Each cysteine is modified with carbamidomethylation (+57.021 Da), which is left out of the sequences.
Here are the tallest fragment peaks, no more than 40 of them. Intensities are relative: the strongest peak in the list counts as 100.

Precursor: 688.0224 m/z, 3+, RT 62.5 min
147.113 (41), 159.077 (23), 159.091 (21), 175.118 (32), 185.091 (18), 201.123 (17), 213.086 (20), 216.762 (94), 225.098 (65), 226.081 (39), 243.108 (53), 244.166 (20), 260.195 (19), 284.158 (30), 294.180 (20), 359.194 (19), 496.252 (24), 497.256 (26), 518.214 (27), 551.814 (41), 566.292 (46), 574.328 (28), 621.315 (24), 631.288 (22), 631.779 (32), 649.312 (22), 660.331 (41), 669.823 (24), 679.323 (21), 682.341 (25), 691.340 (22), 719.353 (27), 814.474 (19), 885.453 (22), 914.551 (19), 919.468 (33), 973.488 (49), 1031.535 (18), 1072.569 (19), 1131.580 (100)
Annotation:
mz,ion
175.118,y1
225.098,b2
518.214,b9^2
574.328,y5
631.288,b6-H2O
631.779,b11^2
649.312,b6
679.323,b12-H2O^2
682.341,prec-NH3^3
914.551,y8
919.468,y16^2
ID: SHSLSHPQ[+0.9840]CINIIAQSLR
Probability: 0.80
Close rivals: other (0.20)

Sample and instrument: Digested with trypsin. Acquired on Q Exactive HF-X with HCD.